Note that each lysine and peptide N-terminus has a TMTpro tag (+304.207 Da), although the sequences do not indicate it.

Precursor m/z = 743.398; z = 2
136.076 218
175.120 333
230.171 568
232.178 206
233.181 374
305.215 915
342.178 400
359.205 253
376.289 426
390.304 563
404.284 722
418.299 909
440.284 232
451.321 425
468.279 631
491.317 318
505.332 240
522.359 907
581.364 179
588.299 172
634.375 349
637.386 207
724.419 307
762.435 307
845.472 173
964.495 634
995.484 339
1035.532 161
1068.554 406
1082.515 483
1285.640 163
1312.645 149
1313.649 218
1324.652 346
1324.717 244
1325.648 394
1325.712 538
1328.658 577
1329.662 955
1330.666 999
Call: VSPSTSYTPSR
How sure: probable, 90%
Mods: only the fixed ones | Molecular formula: C58[13C]7H105N15[15N]2O22 | Calculated monoisotopic mass: 1484.7796 Da | Intensity explained: 27% | Bond coverage: 4 of 10 | Organism: Mus musculus | Residues whose order the peaks leave open: P3-T8, P9-S10
Peak annotations:
136.076 218 immonium Y
175.120 333 y1
230.171 568 none
232.178 206 none
233.181 374 none
305.215 915 tag ion
342.178 400 y3-NH3
359.205 253 y3
376.289 426 a1
390.304 563 none
404.284 722 b1
418.299 909 none
440.284 232 none
451.321 425 none
468.279 631 none
491.317 318 b2
505.332 240 none
522.359 907 none
581.364 179 none
588.299 172 none
634.375 349 none
637.386 207 none
724.419 307 none
762.435 307 none
845.472 173 b6-H2O
964.495 634 none
995.484 339 y9
1035.532 161 none
1068.554 406 none
1082.515 483 y10
1285.640 163 none
1312.645 149 none
1313.649 218 none
1324.652 346 none
1324.717 244 none
1325.648 394 none
1325.712 538 none
1328.658 577 none
1329.662 955 none
1330.666 999 none
Probably co-isolated: ISEQSDAK/2 at m/z 743.43, with 451.321 is y1, 505.332 is b2, 522.359 is y2, 634.375 is b3, 637.386 is y3, 724.419 is y4, 762.435 is b4, 964.495 is b6, 1035.532 is b7, 1068.554 is y7

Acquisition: Derived from Mus musculus. The study examines how protein solubility changes in mouse liver with age, profiling soluble and insoluble (insolubilome) protein fractions. Liver tissue fractions from mice of different ages were TMT 18-plex labelled, pooled and fractionated, so each run holds all conditions. Conditions of this sample: run type: fraction series; material: liver; fraction: 31. Protease used: trypsin. Instrument = Orbitrap Exploris 480; fragmentation = HCD.